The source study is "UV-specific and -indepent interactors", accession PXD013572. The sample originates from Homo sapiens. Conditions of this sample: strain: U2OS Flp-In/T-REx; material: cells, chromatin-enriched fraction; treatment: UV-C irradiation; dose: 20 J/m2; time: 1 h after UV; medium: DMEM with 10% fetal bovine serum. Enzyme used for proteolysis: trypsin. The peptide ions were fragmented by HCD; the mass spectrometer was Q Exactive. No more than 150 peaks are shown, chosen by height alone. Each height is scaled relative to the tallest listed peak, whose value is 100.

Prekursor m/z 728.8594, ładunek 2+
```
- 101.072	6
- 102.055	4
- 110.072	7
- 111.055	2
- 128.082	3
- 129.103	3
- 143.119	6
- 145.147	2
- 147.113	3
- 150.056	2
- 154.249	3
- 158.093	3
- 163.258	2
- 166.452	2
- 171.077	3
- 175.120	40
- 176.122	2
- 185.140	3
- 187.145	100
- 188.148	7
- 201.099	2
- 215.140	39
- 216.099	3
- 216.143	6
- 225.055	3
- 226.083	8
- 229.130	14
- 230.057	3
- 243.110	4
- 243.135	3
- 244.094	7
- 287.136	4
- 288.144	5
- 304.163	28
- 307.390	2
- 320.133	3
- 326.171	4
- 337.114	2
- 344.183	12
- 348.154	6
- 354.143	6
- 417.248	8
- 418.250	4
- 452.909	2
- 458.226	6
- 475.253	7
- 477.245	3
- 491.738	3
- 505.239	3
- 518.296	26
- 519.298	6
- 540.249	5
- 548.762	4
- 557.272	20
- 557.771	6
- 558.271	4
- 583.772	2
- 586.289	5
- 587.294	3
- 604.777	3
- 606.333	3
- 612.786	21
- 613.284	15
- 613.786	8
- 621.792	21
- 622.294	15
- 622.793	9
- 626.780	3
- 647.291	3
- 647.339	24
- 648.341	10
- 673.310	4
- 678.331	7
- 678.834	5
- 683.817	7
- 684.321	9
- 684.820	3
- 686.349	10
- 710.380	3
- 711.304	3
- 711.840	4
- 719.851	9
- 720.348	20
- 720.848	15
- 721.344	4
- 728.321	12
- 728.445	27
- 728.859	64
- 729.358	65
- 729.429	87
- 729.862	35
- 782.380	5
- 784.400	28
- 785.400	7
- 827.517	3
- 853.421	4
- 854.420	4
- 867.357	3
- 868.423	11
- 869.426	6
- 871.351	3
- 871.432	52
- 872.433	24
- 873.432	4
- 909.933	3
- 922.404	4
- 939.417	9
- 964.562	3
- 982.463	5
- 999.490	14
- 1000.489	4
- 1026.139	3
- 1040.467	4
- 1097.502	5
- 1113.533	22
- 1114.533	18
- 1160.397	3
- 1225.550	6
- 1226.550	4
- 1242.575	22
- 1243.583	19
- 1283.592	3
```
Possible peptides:
1. TLENQSHETLER (confidence 0.99)
Calculated mass: 1455.6954 Da; Precursor mass error: +6.1 ppm; Explained intensity: 75%; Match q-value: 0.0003; Source protein: Nestin (NES, P48681); Taxon: Homo sapiens; Neutral mass: 1455.704 Da
Peak annotations:
a2	187.145
parent++ iso1	729.358
parent++	728.859
y7	871.432
y1	175.120
b2	215.140
parent++ iso2	729.862
y2	304.163
y6	784.400
y4	518.296
y7 iso1	872.433
y5	647.339
y10	1242.575
y9	1113.533
y10++	621.792
y10-H2O++	612.786
parent-NH3++	720.348
y9++	557.272
y10 iso1	1243.583
y9 iso1	1114.533
y10-H2O++ iso1	613.284
y10++ iso1	622.294
parent-NH3++ iso1	720.848
y8	999.490
b3	344.183
y5 iso1	648.341
b8	939.417
y10++ iso2	622.793
parent-H2O++	719.851
int(EN-H2O)	226.083
y10-H2O++ iso2	613.786
y3	417.248
Imm-H	110.072
y6 iso1	785.400
int(EN)	244.094
a2 iso1	188.148
y11++	678.331
y9++ iso1	557.771
Imm-Q	101.072
int(SHE)	354.143
b2 iso1	216.143
y4 iso1	519.298
b4	458.226
y10-NH3	1225.550
y11++ iso1	678.834
b5	586.289
y8-NH3	982.463
parent-NH3++ iso2	721.344
y8 iso1	1000.489
y7 iso2	873.432
int(NQ)	243.110
y7-H2O	853.421
y9++ iso2	558.271
y2-NH3	287.136
Imm-E	102.055
y7-H2O iso1	854.420
y9-NH3++	548.762
b3-H2O	326.171
b9	1040.467
y10-NH3 iso1	1226.550
y3 iso1	418.250
b5 iso1	587.294
int(QS)	216.099
int(LE)	243.135
y8-NH3++	491.738
y1-NH3	158.093
y1 iso1	176.122